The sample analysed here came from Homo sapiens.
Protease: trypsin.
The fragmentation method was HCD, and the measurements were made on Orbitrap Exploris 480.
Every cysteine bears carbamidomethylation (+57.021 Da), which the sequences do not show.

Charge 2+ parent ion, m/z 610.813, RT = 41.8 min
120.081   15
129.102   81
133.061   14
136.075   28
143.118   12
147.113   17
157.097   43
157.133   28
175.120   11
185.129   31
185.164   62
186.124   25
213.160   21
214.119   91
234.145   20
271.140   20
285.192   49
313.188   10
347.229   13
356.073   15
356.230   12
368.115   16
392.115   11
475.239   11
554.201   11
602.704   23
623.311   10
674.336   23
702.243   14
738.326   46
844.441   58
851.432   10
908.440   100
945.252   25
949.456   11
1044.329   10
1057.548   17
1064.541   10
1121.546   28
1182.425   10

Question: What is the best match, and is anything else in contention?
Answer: VGGVGIDM[Oxidation]EISK, 0.99

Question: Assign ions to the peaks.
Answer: {"147.113": "y1", "234.145": "y2", "347.229": "y3", "623.311": "y5", "738.326": "y6", "851.432": "y7", "908.440": "y8", "1064.541": "y10", "1121.546": "y11", "157.097": "b2", "214.119": "b3", "313.188": "b4", "674.336": "y6-CH4SO", "844.441": "y8-CH4SO", "1057.548": "y11-CH4SO", "129.102": "a2", "186.124": "a3", "285.192": "a4", "271.140": "internal-GGVG", "392.115": "internal-DM[Oxidation]E"}

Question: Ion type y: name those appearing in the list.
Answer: y1, y2, y3, y5, y6, y7, y8, y10 and y11.